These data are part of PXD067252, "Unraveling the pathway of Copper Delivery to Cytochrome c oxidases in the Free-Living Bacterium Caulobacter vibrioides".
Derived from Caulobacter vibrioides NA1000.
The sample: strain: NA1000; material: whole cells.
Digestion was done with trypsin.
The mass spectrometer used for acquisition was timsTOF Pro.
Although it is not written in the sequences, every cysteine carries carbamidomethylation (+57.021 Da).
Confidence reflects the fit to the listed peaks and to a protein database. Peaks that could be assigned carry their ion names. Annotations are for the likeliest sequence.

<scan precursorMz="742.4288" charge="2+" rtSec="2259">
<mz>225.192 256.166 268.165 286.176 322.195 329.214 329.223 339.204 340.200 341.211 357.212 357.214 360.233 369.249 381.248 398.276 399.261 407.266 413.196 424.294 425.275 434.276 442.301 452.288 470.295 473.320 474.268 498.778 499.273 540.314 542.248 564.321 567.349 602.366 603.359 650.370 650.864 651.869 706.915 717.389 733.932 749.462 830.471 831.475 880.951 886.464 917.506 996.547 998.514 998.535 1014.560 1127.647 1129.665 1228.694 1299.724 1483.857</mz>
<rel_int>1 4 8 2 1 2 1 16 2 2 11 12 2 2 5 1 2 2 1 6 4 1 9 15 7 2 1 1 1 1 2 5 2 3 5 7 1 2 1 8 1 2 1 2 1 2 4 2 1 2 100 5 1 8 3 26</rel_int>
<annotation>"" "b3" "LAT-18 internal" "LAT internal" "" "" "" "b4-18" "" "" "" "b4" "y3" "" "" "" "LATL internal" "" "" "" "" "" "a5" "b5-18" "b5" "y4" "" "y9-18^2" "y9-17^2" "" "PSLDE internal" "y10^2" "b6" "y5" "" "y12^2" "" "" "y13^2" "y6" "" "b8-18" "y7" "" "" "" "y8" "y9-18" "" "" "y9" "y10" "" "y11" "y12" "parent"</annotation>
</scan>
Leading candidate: ALATLPSLDELRGK
Estimated confidence: 0.99
Molecular formula: C65H114N18O21 | Bond coverage: 11 of 13 | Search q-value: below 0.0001 | Source protein: Large ribosomal subunit protein uL10 (rplJ, B8GZW1) | Taxon: Caulobacter vibrioides | Precursor neutral mass: 1482.843 Da | Order not fixed by the main ion series: R12-K14